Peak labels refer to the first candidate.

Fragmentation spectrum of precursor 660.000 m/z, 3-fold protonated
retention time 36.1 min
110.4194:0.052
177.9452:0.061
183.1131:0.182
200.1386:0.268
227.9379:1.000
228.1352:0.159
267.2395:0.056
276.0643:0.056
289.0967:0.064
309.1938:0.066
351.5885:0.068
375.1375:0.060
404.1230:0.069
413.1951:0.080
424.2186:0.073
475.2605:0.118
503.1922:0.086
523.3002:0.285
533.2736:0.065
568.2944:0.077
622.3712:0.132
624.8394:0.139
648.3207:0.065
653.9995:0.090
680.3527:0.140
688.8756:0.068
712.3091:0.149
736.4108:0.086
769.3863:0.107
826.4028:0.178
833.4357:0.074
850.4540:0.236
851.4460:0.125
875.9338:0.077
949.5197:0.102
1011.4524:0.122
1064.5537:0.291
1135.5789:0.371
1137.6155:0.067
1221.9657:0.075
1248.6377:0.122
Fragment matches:
1135.5789: y10
1064.5537: y9
523.3002: y4
200.1386: a2
850.4540: y7
826.4028: y14(2+)
228.1352: b2
712.3091: b6-H2O
680.3527: y12-NH3(2+)
624.8394: y11(2+)
622.3712: y5
1011.4524: b9-H2O
475.2605: y8(2+)
949.5197: y8
653.9995: precursor-H2O(3+)
736.4108: y6
503.1922: int(VDC[+57.0215]Q)
875.9338: y15(2+)
568.2944: y10(2+)
833.4357: y7-NH3
424.2186: b4-H2O
404.1230: int(DC[+57.0215]Q)
688.8756: y12(2+)
309.1938: b3-H2O
289.0967: int(C[+57.0215]Q)
276.0643: int(DC[+57.0215])
Peptide: QVVDC[+57.0215]QLADVNNVGKYR [secure]
Explained intensity: 62%
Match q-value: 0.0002
Order not shown by the fragments: Q1-V2, D4-C5, G14-R17

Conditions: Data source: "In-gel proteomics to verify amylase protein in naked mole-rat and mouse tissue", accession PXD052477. Species in the dataset: Mus musculus and Heterocephalus glaber. Tissue homogenized in RIPA, SDS-PAGE, gel bands (22-65 kDa) excised, reduced, alkylated, trypsin digested, StageTip cleanup; nanoLC C18 on Orbitrap Exploris 480 with FAIMS (-40/-60 V), DDA top 12. The sample: extract: in-gel tryptic digest. Proteins were subjected to digestion with trypsin. Recorded with HCD fragmentation (instrument: Orbitrap Exploris 480).